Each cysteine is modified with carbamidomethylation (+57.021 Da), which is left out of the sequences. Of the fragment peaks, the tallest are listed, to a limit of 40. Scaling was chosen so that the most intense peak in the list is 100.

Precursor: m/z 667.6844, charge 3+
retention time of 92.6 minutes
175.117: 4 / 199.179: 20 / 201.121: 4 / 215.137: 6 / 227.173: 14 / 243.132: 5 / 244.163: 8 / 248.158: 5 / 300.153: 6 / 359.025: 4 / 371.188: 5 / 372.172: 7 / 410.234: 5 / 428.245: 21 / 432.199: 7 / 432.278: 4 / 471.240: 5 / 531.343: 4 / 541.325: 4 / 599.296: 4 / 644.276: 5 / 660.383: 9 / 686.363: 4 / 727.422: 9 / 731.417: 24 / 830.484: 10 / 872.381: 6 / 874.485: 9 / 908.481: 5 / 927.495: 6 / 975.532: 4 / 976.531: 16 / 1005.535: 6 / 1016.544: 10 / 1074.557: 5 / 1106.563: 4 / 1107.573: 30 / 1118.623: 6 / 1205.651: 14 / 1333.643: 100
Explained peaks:
| m/z | ion |
|---|---|
| 248.16 | y2 |
| 432.28 | y4 |
| 531.34 | y5 |
| 660.38 | y6 |
| 731.42 | y7 |
| 830.48 | y8 |
| 1016.54 | y10 |
| 243.13 | b2 |
| 372.17 | b3 |
| 471.24 | b4 |
| 599.30 | b5 |
| 872.38 | b8 |
| 215.14 | a2 |
| 300.15 | LGE internal |
| 371.19 | AEVA internal |
Top hit: LEEVQASDLGEVAEVAITK [99%]
PTMs: none | Elemental formula: C86H145N21O33 | Cleavages seen: 12 of 18 | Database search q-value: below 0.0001 | Source protein: Heat shock protein 60 (g.30881, A0A1B6GGG3) | Order not fixed by the main ion series: L1-E2, A6-D8, G10-E11, A16-I17, T18-K19

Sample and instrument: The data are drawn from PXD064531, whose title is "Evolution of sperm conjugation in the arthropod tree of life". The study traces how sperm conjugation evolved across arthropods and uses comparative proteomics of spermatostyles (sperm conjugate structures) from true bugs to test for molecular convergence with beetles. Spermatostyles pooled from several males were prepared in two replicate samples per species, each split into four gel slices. Recorded for this sample: organism: Cuerna striata; material: spermatostyles (pooled from several males); extract: SDS-PAGE gel slice, in-gel tryptic digest; fraction: gel slice 4. The protein sample was treated with trypsin for digestion. Tandem mass spectra were obtained on Orbitrap Fusion Lumos.